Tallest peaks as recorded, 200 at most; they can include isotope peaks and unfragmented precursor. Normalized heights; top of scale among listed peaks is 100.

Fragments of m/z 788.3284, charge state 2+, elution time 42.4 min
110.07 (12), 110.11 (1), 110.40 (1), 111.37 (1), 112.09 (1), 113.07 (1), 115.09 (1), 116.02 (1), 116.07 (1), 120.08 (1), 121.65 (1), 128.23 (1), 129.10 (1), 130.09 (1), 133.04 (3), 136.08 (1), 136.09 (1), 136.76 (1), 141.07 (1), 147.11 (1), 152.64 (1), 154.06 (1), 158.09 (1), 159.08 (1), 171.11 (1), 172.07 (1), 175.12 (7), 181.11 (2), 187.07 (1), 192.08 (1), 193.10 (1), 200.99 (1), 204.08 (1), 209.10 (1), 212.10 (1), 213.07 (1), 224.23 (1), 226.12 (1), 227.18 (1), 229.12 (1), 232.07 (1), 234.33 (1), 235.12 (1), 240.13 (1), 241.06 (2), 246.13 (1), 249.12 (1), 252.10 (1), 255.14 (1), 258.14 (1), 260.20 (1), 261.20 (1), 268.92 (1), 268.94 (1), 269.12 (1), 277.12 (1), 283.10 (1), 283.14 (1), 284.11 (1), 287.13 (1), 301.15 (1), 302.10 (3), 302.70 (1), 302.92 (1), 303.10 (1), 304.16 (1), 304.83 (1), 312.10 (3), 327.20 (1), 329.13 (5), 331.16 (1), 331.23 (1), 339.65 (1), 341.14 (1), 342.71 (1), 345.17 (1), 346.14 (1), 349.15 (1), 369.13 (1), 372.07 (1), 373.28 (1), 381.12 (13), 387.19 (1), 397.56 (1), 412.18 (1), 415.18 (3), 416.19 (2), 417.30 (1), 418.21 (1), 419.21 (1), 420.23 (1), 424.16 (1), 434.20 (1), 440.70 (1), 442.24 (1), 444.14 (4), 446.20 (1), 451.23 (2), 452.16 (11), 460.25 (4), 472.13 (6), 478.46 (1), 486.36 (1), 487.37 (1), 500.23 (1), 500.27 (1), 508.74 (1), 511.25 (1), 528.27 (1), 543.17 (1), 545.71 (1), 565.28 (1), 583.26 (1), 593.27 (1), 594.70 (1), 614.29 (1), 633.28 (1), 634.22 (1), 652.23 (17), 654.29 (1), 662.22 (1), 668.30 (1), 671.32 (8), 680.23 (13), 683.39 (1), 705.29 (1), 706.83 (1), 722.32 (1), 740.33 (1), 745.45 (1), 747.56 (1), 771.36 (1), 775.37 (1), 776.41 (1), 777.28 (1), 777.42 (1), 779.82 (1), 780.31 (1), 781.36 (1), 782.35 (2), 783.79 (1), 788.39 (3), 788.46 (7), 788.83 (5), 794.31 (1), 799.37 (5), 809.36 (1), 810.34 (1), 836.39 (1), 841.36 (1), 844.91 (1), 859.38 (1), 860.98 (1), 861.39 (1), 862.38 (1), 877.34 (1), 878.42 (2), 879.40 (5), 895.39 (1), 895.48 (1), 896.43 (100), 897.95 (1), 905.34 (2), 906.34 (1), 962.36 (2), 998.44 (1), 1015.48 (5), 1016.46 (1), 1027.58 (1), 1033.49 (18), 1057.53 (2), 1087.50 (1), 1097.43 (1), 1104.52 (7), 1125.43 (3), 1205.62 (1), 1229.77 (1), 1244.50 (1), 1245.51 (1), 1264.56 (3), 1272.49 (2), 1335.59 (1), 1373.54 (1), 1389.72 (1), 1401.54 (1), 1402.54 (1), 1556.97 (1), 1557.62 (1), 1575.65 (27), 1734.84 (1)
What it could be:
1) C[Pyro-carbamidomethyl]PAC[Carbamidomethyl]AHPQGYFER - leaning
Peak labels: 896.43 (y7) | 1575.65 (p) | 1033.49 (y8) | 652.23 (a6) | 680.23 (b6) | 671.32 (y5) | 175.12 (y1) | 1104.52 (y9) | 472.13 (b4) | 879.40 (y7-NH3) | 1015.48 (y8-H2O) | 329.13 (int. PAC[Carbamidomethyl]) | 799.37 (y6) | 444.14 (a4) | 133.04 (C(cam) immonium) | 1125.43 (b10) | 312.10 (b3) | 1264.56 (y10) | 181.11 (int. AH-CO) | 962.36 (b9) | 878.42 (y7-H2O) | 905.34 (b8) | 451.23 (y3) | 241.06 (b2) | 1272.49 (b11) | 782.35 (y6-NH3) | 1401.54 (b12) | 543.17 (b5) | 1097.43 (a10) | 120.08 (F immonium) | 446.20 (int. PQGY) | 213.07 (a2) | 614.29 (y4) | 1335.59 (y11) | 226.12 (int. PQ) | 209.10 (int. AH) | 284.11 (a3) | 235.12 (int. HP) | 434.20 (y3-NH3) | 722.32 (int. PQGYFE) | 1016.46 (y8-NH3) | 304.16 (y2) | 283.14 (int. PQG) | 277.12 (int. FE) | 158.09 (y1-NH3) | 779.82 (p-NH3 2+) | 136.08 (Y immonium) | 112.09 (R-NH3 immonium) | 287.13 (y2-NH3) | 877.34 (a8) | 232.07 (int. AC[Carbamidomethyl]) | 204.08 (int. AC[Carbamidomethyl]-CO) | 654.29 (y5-NH3) | 781.36 (y6-H2O) | 1244.50 (a11) | 593.27 (int. PQGYF) | 1373.54 (a12) | 777.28 (b7) | 1402.54 (b12 M+1) | 662.22 (b6-H2O) | 369.13 (int. C[Carbamidomethyl]AH) | 349.15 (int. QGY) | 668.30 (y11 2+) | 1087.50 (y9-NH3) | 116.02 (a1) | 249.12 (int. FE-CO) | 780.31 (p-NH3 2+ M+1) | 1245.51 (a11 M+1) | 906.34 (b8 M+1)

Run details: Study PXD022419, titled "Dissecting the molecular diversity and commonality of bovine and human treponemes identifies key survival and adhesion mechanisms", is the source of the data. The sample: organism: Treponema phagedenis; material: cell pellet. Peptides were produced with trypsin as the protease. Tandem mass spectra were obtained on Q Exactive.